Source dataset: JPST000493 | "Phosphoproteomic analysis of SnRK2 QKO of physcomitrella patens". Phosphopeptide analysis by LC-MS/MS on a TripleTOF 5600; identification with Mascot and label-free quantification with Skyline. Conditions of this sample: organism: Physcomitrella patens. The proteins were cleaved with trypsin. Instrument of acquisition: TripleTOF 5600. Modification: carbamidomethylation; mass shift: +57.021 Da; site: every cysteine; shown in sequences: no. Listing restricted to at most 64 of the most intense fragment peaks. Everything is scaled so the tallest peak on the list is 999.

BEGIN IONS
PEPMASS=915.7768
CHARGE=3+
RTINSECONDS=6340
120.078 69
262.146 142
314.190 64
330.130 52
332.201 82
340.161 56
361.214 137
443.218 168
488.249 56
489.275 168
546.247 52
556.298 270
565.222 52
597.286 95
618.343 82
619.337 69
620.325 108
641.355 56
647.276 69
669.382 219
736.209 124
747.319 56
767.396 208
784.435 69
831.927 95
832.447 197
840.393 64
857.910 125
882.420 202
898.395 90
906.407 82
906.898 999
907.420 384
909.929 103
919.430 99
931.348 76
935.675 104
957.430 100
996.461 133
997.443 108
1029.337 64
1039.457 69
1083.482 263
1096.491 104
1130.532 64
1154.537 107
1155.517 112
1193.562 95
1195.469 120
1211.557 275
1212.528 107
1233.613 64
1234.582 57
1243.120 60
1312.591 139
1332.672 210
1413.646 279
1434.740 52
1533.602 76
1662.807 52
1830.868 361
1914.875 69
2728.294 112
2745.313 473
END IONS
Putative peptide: IAEELIYGTENVTTGASNDFMQVSR
Match probability: 0.99
Modifications: none | Theoretical neutral mass: 2744.2963 Da | Error: +4.5 ppm | Matched intensity: 46% | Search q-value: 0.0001 | Observed mass: 2744.309 Da | Stretches of unproven order: I1-E4, G8-N11, S24-R25
Fragment matches: 120.078 is F immonium, 262.146 is y(2), 330.130 is int AEE, 361.214 is y(3), 443.218 is b(4), 489.275 is y(4), 556.298 is b(5), 620.325 is y(5), 669.382 is b(6), 767.396 is y(6), 832.447 is b(7), 882.420 is y(7), 957.430 is y(18)^2, 996.461 is y(8), 1083.482 is y(9), 1154.537 is y(10), 1211.557 is y(11), 1233.613 is b(11), 1312.591 is y(12), 1332.672 is b(12), 1413.646 is y(13), 1662.807 is b(16), 2745.313 is precursor